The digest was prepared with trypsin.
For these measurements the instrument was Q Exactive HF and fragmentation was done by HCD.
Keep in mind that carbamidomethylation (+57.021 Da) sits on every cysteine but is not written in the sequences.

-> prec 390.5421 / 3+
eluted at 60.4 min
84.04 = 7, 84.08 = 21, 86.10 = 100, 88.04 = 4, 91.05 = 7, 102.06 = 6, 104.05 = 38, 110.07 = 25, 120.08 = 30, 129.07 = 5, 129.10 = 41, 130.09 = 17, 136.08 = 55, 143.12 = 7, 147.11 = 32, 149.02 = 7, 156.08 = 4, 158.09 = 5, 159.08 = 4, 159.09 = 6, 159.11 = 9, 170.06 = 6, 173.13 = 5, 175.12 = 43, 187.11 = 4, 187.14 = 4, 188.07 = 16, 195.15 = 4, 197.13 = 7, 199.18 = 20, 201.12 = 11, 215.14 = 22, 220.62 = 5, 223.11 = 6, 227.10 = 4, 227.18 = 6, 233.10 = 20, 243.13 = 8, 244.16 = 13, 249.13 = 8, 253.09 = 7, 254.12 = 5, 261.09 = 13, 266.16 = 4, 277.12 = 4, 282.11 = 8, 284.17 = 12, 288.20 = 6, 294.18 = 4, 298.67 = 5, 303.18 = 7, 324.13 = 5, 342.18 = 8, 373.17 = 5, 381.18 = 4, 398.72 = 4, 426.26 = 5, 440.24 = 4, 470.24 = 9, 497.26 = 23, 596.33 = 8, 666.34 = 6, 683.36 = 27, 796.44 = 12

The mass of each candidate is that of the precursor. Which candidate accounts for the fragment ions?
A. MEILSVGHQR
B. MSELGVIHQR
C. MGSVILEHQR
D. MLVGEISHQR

Selected: A, MEILSVGHQR. b and y ions matched: 13 for A, 4 for B, 4 for C and 4 for D.

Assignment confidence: 99%
Assigned peaks:
175.12: y1 +R
303.18: y2 +Q
440.24: y3 +H
220.62: y3^2+
497.26: y4 +G
249.13: y4^2+
596.33: y5 +V
298.67: y5^2+
683.36: y6 +S
342.18: y6^2+
796.44: y7 +L
398.72: y7^2+
261.09: b2 +ME
158.09: y1-17
666.34: y6-17
233.10: a2
159.11: int. SV-28
173.13: int. LS-28
187.11: int. SV
199.18: int. IL-28
201.12: int. LS
215.14: int. EI-28
227.18: int. IL
243.13: int. EI
84.04: Imm-E-18
86.10: Imm-L/I
102.06: Imm-E
104.05: Imm-M
110.07: Imm-H